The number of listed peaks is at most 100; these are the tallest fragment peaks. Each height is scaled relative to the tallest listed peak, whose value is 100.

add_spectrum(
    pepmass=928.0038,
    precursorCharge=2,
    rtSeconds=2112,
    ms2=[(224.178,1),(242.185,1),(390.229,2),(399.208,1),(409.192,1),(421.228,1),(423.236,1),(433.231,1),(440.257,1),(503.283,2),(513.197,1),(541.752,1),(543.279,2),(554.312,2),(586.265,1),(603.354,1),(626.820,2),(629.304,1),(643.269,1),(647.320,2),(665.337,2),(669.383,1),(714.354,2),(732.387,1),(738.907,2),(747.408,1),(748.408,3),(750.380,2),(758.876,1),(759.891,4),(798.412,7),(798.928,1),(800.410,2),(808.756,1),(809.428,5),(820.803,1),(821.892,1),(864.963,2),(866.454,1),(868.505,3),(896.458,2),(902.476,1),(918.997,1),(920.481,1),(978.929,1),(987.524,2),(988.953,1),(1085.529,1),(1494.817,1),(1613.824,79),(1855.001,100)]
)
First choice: KLPPMTSLSPAEAVAGSAK [highly likely, 90%]
Molecular formula: C81H139N21O26S
Calculated mass: 1853.9921 Da
Bond coverage: 6 of 18
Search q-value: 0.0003
Source protein: Acetyl esterase (CCNA_00810, A0A0H3C6L6)
Protein positions: 83-101
Species: Caulobacter vibrioides
Ions assigned: y7 = 603.354 | y8 = 732.387 | y11 = 987.524 | y16++ = 758.876 | y17 = 1613.824 | b2 = 242.185 | b8 = 868.505 | b15++ = 747.408 | y16-NH3++ = 750.380 | y17-H2O++ = 798.412 | b2-H2O = 224.178 | precursor-H2O++ = 918.997 | precursor = 1855.001

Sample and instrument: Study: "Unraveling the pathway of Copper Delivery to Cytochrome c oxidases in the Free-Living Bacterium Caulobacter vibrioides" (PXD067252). The sample material stems from Caulobacter vibrioides NA1000. Sample details: strain: NA1000; material: whole cells. For digestion, trypsin was used. Which instrument? timsTOF Pro.